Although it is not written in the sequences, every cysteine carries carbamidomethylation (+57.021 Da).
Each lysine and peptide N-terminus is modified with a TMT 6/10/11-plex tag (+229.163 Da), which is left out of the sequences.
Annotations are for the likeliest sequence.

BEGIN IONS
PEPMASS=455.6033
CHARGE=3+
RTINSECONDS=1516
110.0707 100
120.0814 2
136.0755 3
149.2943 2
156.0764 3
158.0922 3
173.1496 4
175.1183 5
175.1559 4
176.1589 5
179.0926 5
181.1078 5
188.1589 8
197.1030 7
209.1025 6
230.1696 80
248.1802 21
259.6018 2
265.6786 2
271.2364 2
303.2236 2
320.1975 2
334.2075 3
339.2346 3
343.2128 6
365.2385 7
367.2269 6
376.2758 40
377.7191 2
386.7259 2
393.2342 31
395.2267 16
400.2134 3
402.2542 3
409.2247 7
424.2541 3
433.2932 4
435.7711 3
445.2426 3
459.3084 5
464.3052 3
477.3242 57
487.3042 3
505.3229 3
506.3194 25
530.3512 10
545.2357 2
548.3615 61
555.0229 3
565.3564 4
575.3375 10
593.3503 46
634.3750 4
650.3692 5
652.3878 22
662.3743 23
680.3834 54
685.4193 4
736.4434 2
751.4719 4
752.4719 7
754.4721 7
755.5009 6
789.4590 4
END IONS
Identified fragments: 376.2758 -> y1, 477.3242 -> y2, 548.3615 -> y3, 685.4193 -> y4, 343.2128 -> y4 2+, 386.7259 -> y5 2+, 393.2342 -> b1, 506.3194 -> b2, 593.3503 -> b3, 680.3834 -> b4, 409.2247 -> b5 2+, 530.3512 -> y3-H2O, 265.6786 -> y3-H2O 2+, 334.2075 -> y4-H2O 2+, 575.3375 -> b3-H2O, 662.3743 -> b4-H2O, 365.2385 -> a1, 565.3564 -> a3, 652.3878 -> a4, 181.1078 -> internal-HA-CO, 209.1025 -> internal-HA, 110.0707 -> Imm-H, 136.0755 -> Imm-Y, 230.1696 -> cleaved tag
ID: YLSSHATK
Estimated probability: 0.99
Other contenders: none in contention
Modifications: only the fixed ones
Calculated mass: 1363.7865 Da
Error: +1.1 ppm
Cleavages seen: 7 of 7
From protein: Ketosamine-3-kinase (Fn3krp, Q8K274)
Position in protein: 95-102
Protein's organism: Mus musculus
Residues whose order the peaks leave open: none

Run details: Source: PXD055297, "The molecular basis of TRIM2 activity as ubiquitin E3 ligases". The study's record names Homo sapiens and Mus musculus. Lysis, reduction/alkylation, SP3 trypsin digestion, TMT isobaric labelling, pooling, offline high pH reversed-phase fractionation; nanoLC C18 with DDA on Orbitrap Fusion Lumos, positive mode. Digestion of the proteins employed trypsin. Peptides were fragmented with HCD.